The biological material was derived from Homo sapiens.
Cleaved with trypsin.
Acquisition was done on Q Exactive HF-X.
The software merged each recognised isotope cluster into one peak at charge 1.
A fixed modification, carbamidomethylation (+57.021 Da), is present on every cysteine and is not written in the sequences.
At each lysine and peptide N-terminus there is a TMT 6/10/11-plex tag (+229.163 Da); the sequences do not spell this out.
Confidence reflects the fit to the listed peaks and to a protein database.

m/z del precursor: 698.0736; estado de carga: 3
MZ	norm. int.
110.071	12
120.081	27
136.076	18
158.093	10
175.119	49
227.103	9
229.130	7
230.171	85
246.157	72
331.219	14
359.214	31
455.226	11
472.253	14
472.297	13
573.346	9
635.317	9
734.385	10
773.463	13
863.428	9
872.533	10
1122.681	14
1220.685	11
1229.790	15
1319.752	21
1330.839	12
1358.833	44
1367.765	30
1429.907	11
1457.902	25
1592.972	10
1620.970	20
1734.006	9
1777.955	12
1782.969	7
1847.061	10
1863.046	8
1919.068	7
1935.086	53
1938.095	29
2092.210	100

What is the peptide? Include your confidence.
#1 ELTSLVKEVYPEAR - near certain

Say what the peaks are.
136.076: immonium Y; 158.093: y1-NH3; 175.119: y1; 227.103: int PE; 229.130: y2-NH3; 230.171: whole tag; 246.157: y2; 331.219: a1; 359.214: b1; 455.226: y4-NH3; 472.253: y4; 472.297: b2; 573.346: b3; 635.317: y5; 734.385: y6; 773.463: b5; 863.428: y7; 872.533: b6; 1220.685: y8; 1229.790: b7; 1319.752: y9; 1330.839: a8; 1358.833: b8; 1429.907: a9; 1457.902: b9; 1592.972: a10; 1620.970: b10; 1734.006: y13; 1847.061: b12; 2092.210: precursor

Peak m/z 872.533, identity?
m/z 872.533 is labelled b6, which refers to the first 6 residues (ELTSLV), charge 1+.

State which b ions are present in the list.
b1, b2, b3, b5, b6, b7, b8, b9, b10 and b12.